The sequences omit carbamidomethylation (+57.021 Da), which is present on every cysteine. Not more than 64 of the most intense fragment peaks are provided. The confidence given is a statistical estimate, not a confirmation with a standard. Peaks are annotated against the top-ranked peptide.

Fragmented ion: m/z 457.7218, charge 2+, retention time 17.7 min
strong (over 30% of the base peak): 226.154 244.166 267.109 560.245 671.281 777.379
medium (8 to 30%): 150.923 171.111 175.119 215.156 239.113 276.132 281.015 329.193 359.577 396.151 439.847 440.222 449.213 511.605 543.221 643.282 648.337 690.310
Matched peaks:
m/z 244.166: y2
m/z 267.109: b2
m/z 671.281: b5
m/z 777.379: y6
m/z 226.154: y2-H2O
m/z 239.113: a2
m/z 543.221: b4
m/z 648.337: y5
m/z 396.151: b3
m/z 643.282: a5
m/z 449.213: precursor-NH3++
m/z 276.132: internal-FQ
Proposed peptide: HEEFQPK
Posterior probability: 98%
PTMs: none | Molecular formula: C41H59N11O13 | Theoretical neutral mass: 913.4294 Da | Precursor mass error: -0.4 ppm | Intensity explained: 70% | Bonds covered: 5 of 6 | From protein: Diaminopimelate epimerase (dapF, O67693) | Residues: 178-184 | Cleavage: one end was not made by the enzyme

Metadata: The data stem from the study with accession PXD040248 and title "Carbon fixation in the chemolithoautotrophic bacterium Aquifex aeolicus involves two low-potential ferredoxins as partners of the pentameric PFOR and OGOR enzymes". This sample is of Aquifex aeolicus origin. Recorded for this sample: strain: VF5; material: cells; medium: SME mineral medium with thiosulfate under H2/CO2; time: late exponential phase; extract: total protein extract (5% SDS), S-Trap digestion. The sample was digested using trypsin. Note that the data were acquired on Q Exactive with HCD fragmentation.